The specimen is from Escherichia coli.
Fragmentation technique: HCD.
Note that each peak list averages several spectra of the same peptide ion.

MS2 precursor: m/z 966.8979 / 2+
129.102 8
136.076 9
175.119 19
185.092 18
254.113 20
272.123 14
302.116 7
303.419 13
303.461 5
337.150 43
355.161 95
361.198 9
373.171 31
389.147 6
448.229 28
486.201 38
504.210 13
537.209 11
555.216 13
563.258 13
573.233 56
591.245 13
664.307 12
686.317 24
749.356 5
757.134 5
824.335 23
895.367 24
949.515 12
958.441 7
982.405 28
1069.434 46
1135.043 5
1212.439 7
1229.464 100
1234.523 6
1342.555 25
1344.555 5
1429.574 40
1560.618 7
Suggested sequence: (+42.01)-AASTMSIC(+57.02)SSAC(+57.02)TDSWR
Probability: 0.99
Modifications: acetylation on the N-terminus, carbamidomethylation on C8 and carbamidomethylation on C12; Chemical formula: C76H121N23O30S3; Explained intensity: 82%; Bond coverage: 15 of 16; Residues whose order the peaks leave open: A1-A2
Fragment matches: y1 at 175.119, y2 at 361.198, y3 at 448.229, y4 at 563.258, y5 at 664.307, y6 at 824.335, y7 at 895.367, y8 at 982.405, y9 at 1069.434, y10 at 1229.464, y11 at 1342.555, y12 at 1429.574, y13 at 1560.618, b2 at 185.092, b3 at 272.123, b4 at 373.171, b5 at 504.210, b6 at 591.245, y10-NH3 at 1212.439, b3-H2O at 254.113, b4-H2O at 355.161, b5-H2O at 486.201, b6-H2O at 573.233, b7-H2O at 686.317, DSW internal at 389.147